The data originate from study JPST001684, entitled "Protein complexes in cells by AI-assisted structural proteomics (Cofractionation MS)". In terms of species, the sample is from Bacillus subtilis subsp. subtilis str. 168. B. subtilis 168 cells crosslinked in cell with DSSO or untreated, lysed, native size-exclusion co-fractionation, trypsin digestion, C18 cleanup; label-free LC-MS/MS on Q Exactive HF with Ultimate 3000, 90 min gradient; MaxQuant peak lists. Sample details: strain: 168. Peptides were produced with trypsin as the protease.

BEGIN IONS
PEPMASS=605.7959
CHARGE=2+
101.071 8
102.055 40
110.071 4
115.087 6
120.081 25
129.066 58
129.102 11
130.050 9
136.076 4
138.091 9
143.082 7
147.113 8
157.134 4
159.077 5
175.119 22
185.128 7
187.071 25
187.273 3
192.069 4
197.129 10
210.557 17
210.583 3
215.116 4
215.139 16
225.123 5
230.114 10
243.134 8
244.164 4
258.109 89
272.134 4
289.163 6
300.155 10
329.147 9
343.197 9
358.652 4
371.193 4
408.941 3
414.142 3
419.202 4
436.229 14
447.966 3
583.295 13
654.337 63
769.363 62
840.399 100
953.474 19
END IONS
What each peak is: 175.119 [y(1) +R], 289.163 [y(2) +N], 436.229 [y(3) +F], 583.295 [y(4) +F], 654.337 [y(5) +A], 769.363 [y(6) +D], 840.399 [y(7) +A], 129.066 [b(2) +AG], 258.109 [b(3) +E], 371.193 [b(4) +I], 272.134 [y(2)-NH3], 419.202 [y(3)-NH3], 101.071 [a(2)], 230.114 [a(3)], 343.197 [a(4)], 157.134 [internal-IA-CO], 159.077 [internal-GE-CO], 185.128 [internal-IA], 187.071 [internal-GE], 215.139 [internal-EI-CO], 225.123 [internal-EI-H2O], 243.134 [internal-EI], 300.155 [internal-GEI], 102.055 [E immonium], 120.081 [F immonium]
Best candidate: AGEIADAFFNR - 0.99
Calculated monoisotopic mass: 1209.5778 Da
Precursor mass error: -0.5 ppm
Intensity explained: 81%
Bond coverage: 9 of 10
Order not shown by the fragments: A1-G2